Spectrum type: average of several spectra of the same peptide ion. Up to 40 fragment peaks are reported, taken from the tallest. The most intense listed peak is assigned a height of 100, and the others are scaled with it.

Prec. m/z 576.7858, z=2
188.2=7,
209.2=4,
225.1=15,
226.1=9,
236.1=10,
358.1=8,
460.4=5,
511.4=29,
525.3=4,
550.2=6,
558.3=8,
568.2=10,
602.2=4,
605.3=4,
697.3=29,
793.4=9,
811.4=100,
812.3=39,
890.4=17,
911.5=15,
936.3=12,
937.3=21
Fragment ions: {"811.4": "y7", "358.1": "y3-NH3", "793.4": "y7-H2O", "511.4": "y9-H2O++", "225.1": "b2-H2O", "812.3": "y7 M+1"}
Sequences that fit:
#1 [+42.0106]-AEVDHLAAER | 60%

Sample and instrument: The analysed material came from Zea mays. Frag. method: HCD. MS2 resolution: low (0.5 m/z tolerance).